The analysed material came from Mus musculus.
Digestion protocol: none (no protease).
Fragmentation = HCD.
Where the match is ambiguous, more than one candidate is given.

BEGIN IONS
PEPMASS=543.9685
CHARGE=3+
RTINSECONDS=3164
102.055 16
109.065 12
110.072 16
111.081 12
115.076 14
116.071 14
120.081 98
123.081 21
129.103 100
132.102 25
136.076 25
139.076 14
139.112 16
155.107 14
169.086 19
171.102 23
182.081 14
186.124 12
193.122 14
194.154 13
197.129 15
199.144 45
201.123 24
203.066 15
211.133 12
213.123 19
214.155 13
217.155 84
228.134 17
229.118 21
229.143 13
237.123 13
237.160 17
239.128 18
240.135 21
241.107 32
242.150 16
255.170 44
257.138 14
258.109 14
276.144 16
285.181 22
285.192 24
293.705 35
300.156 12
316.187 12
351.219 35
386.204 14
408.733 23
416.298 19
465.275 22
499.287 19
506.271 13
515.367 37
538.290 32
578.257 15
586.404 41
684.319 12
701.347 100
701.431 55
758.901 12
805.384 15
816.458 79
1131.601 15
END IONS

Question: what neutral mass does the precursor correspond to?
Take the m/z, subtract 1.00728, multiply what remains by 3, and you get 1628.884 Da.

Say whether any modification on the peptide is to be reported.
No, there is none to report.

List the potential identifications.
KEQISDIDDAVRKL (confidence 0.99)

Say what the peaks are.
102.055 (immonium E), 132.102 (y1), 240.135 (b2-H2O), 285.192 (y5-NH3^2+), 293.705 (y5^2+), 351.219 (y6^2+), 386.204 (b3), 408.733 (y7^2+), 416.298 (y3), 465.275 (y8^2+), 499.287 (b4), 515.367 (y4), 538.290 (precursor-NH3^3+), 586.404 (y5), 684.319 (b6-NH3), 701.347 (b6), 701.431 (y6), 816.458 (y7), 1131.601 (y10)

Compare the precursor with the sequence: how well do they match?
The calculated value is m/z 543.9651, and the resulting error is +6.3 ppm.

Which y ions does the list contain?
y1, y3, y4, y5, y6, y7, y8 and y10.